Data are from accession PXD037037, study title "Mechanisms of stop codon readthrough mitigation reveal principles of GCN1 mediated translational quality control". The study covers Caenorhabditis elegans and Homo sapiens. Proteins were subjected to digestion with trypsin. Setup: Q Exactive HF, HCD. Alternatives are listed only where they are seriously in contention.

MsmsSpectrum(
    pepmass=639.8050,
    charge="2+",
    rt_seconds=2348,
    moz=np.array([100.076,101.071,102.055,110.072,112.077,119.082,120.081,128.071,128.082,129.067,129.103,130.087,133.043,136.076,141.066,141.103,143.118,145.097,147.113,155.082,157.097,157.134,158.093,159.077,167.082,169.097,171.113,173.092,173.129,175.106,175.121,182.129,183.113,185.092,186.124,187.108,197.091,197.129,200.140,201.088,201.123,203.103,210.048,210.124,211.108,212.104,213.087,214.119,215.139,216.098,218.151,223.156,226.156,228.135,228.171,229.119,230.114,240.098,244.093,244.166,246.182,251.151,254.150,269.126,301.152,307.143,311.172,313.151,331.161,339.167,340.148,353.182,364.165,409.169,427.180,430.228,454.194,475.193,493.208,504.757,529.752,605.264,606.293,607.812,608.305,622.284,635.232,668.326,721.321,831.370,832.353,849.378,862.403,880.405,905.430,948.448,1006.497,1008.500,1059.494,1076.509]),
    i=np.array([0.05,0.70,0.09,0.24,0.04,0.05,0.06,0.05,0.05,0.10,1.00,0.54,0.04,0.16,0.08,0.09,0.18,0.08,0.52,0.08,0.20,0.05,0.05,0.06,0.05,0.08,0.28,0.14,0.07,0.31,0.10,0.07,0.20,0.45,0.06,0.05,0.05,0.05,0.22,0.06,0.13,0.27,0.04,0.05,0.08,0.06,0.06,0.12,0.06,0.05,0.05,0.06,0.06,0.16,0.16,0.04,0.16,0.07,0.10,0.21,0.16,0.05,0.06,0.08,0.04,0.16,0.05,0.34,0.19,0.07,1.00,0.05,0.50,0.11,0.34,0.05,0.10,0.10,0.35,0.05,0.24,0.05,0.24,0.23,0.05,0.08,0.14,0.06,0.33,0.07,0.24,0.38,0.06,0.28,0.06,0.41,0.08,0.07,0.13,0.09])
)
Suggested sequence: TTQVQDIEGC(cam)K (99%)
Molecular formula: C51H87N15O21S
Monoisotopic mass: 1277.5922 Da
Precursor mass error: +2.6 ppm
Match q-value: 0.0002
Source protein: Peptidase M16 N-terminal domain-containing protein (ucr-2.3, Q9TZ33)
Precursor neutral mass: 1277.595 Da
Identified fragments:
101.07,imm Q
102.06,imm E
129.10,y1-18
130.09,y1-17
133.04,imm C(cam)
147.11,y1
175.11,a2
185.09,b2-18
203.10,b2
307.14,y2
313.15,b3-18
331.16,b3
364.17,y3
430.23,b4
475.19,y4-18
493.21,y4
529.75,y9-18(2+)
606.29,y5
721.32,y6
831.37,y7-18
832.35,y7-17
849.38,y7
948.45,y8
1076.51,y9